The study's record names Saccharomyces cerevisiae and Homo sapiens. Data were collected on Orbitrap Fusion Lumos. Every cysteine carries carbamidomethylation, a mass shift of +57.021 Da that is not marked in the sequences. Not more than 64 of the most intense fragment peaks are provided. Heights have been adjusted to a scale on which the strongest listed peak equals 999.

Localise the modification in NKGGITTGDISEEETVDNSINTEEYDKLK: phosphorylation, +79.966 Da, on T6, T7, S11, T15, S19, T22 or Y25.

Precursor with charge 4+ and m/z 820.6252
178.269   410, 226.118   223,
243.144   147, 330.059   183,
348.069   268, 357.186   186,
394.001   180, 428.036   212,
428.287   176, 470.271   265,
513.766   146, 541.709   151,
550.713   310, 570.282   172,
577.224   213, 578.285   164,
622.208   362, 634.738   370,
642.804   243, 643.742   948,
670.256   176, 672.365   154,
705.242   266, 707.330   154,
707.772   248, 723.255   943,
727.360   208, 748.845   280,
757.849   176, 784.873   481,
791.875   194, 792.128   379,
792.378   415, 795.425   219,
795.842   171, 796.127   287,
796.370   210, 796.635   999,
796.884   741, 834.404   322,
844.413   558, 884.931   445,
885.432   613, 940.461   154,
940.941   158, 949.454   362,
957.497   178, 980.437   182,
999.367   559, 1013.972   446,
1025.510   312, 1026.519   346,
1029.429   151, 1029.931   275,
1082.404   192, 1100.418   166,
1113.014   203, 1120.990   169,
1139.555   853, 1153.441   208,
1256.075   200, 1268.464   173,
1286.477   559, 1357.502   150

Ion(s) b7 at 672.365, b9 at 844.413 and b10 at 957.497: match for S11, no match for T7. Putting the modification on S11 matches y15 2+ at 884.931, y16 2+ at 949.454 and y17 2+ at 1013.972; putting it on T15 does not. b7 at 672.365, b9 at 844.413 and b10 at 957.497: consistent with S11, not with T6. NKGGITTGDIS[Phospho]EEETVDNSINTEEYDKLK, modified at S11.

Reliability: very strong, 98%
What each peak is:
mz,ion
226.12,b2-NH3
243.14,b2
357.19,b4
470.27,b5
513.77,b11-H3PO4 2+
570.28,y9 2+
578.29,b12-H3PO4 2+
642.80,b13-H3PO4 2+
672.37,b7
707.33,b14-H3PO4 2+
727.36,y12 2+
757.85,b15-H3PO4 2+
784.87,y13 2+
795.43,y6
796.13,p-H3PO4 4+
796.37,p-H3PO4 4+ isotope
834.40,y14 2+
844.41,b9
884.93,y15 2+
885.43,y15 2+ isotope
940.94,y16-NH3 2+
949.45,y16 2+
957.50,b10
1013.97,y17 2+
1025.51,y8
1026.52,b11-H3PO4
1113.01,y19-H3PO4 2+
1139.56,y9